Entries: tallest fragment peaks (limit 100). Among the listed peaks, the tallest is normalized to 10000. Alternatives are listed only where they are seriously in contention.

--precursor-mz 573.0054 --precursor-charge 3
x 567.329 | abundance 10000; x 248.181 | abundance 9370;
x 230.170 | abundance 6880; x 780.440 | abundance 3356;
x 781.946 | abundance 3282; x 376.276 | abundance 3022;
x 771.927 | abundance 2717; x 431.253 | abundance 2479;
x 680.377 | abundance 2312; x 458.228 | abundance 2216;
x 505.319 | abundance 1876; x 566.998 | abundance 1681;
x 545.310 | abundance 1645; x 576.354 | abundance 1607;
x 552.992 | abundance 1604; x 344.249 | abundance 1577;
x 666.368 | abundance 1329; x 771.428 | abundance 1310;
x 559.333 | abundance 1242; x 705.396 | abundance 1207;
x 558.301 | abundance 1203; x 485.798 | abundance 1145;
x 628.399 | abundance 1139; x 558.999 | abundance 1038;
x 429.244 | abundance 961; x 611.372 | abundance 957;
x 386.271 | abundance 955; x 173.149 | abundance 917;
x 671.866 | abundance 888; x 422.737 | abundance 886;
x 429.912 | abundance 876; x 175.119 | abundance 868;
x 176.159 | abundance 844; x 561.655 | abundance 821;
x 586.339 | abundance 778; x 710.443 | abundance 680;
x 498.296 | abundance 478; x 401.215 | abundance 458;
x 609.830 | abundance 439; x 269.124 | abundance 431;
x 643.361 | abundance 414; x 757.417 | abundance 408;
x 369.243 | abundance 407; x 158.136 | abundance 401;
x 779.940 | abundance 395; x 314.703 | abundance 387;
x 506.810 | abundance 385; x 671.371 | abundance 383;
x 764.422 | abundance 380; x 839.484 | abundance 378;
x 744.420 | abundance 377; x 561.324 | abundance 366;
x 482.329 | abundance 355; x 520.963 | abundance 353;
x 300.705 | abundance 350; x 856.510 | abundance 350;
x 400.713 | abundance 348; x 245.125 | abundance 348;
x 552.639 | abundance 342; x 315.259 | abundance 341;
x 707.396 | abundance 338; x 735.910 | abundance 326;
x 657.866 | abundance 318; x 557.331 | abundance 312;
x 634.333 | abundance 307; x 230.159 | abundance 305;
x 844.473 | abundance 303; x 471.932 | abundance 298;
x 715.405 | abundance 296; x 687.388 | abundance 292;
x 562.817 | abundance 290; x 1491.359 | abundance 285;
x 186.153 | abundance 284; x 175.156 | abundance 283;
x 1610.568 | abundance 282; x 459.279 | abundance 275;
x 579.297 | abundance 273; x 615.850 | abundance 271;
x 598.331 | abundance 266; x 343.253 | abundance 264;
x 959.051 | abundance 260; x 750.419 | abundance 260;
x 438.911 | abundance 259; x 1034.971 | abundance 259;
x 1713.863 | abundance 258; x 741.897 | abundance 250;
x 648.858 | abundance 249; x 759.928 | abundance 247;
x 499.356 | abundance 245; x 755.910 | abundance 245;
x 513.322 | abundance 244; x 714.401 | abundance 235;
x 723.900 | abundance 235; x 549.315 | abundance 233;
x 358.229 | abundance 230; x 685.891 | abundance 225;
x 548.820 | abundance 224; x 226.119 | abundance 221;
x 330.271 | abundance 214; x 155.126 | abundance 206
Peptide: (tmt)-RLEVEREAEK(tmt)
P(correct): 99%
Alternative assignments: none close
Calculated mass: 1715.9936 Da
Error: +0.5 ppm
Bonds covered: 8 of 9
Protein: Leucine-rich repeat-containing protein 59 (LRRC59, Q96AG4)
Location: 162-171
Protein's organism: Homo sapiens
Peak assignments: tag ion at 230.170; b3^2 at 314.703; y1 at 376.276; b1 at 386.271; y5-17^2 at 422.737; y5^2 at 431.253; b2-17 at 482.329; b6-17^2 at 498.296; b2 at 499.356; y2 at 505.319; b6^2 at 506.810; y7^2 at 545.310; y3-17 at 559.333; b7-17^2 at 562.817; precursor-18^3 at 566.998; precursor-17^3 at 567.329; y3 at 576.354; b8-17^2 at 598.331; y8^2 at 609.830; b3-17 at 611.372; b3 at 628.399; y9^2 at 666.368; b9^2 at 671.371; y4-18 at 687.388; y4 at 705.396; b4-17 at 710.443; b5-17 at 839.484; y5-17 at 844.473; b5 at 856.510

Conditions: Sample origin: Homo sapiens. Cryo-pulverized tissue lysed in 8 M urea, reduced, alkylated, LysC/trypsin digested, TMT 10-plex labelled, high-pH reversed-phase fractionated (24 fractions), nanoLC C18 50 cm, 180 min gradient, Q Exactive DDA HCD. Recorded for this sample: material: lung tissue; clinical group: never-smoker lung adenocarcinoma without EGFR or ALK alteration; extract: tryptic peptides, high-pH reversed-phase fraction, global proteome; fraction: 5. Proteins were subjected to digestion with trypsin. Fragment spectra were generated by HCD and measured on Q Exactive.